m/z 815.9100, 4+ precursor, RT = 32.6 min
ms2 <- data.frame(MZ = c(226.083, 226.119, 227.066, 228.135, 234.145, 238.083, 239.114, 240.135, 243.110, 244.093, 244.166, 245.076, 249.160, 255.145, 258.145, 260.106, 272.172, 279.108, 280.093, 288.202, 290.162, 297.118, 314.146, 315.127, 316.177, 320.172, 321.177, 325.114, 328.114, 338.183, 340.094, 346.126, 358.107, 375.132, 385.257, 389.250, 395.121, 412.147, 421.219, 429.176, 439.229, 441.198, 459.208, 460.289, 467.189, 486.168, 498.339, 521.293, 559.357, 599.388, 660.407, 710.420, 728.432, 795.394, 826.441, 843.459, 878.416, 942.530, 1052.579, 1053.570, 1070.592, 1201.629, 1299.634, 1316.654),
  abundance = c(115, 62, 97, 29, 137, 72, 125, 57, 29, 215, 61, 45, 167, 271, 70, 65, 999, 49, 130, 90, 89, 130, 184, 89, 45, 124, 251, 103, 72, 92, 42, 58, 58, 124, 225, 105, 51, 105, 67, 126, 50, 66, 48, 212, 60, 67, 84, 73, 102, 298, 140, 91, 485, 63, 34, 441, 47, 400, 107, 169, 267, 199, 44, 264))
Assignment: MATKTELSPTARESKNAQDMQVDETLIPR
Chance of being right: 90%
Mods: none
Calculated monoisotopic mass: 3259.6177 Da
Intensity explained: 62%
Bonds covered: 10 of 28
Protein match: Sodium-dependent phosphate transport protein 4 (SLC17A3, O00476)
Protein's organism: Homo sapiens
Measured neutral mass: 3259.611 Da
Order not fixed by the main ion series: M1-Q18, P28-R29
Peak identities:
int. DE-H2O	227.07
int. QV	228.14
int. QD	244.09
int. DE	245.08
y2-NH3	255.15
int. MQ	260.11
y2	272.17
int. NAQ	314.15
int. DET-H2O	328.11
int. DET	346.13
int. QDM	375.13
y3	385.26
int. NAQD	429.18
int. DETL	459.21
y4	498.34
y5	599.39
y6-H2O	710.42
y6	728.43
y7-NH3	826.44
y7	843.46
y8	942.53
y9-H2O	1052.58
y9-NH3	1053.57
y9	1070.59
y10	1201.63
y11-NH3	1299.63
y11	1316.65

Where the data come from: The sample derives from Homo sapiens. Enzymatic digestion was performed using trypsin. Fragmentation: HCD.